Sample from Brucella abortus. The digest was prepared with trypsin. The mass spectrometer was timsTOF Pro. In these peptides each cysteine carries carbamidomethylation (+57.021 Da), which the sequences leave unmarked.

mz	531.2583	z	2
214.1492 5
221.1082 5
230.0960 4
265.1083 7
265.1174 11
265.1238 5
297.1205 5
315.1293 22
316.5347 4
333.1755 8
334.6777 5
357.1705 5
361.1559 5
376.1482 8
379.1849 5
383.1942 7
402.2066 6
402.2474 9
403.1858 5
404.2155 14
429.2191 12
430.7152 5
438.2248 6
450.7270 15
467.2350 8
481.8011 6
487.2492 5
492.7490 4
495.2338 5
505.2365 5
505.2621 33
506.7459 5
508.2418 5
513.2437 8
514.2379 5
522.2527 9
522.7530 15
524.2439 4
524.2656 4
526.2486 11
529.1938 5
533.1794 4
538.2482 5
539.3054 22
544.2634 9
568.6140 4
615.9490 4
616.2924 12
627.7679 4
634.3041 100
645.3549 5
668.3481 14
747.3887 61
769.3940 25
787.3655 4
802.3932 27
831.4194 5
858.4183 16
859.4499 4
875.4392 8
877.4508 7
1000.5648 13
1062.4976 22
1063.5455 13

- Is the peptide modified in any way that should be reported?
  Nope.

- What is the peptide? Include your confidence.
  ADQIETAEGK (99%)

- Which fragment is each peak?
  297.12: b3-H2O; 315.13: b3; 333.18: y3; 404.22: y4; 429.22: y8-H2O^2; 438.22: y8^2; 487.25: y5-H2O; 505.26: y5; 522.25: p-H2O^2; 522.75: p-NH3^2; 616.29: y6-H2O; 634.30: y6; 747.39: y7; 858.42: y8-NH3; 875.44: y8

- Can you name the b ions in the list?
  b3.

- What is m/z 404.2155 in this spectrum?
  The signal at m/z 404.2155 is annotated y4: the last 4 residues (AEGK), charge 1+.

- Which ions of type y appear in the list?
  y3, y4, y5, y6, y7 and y8.

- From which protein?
  Isocitrate lyase (aceA, Q57BR0), residues 124 to 133.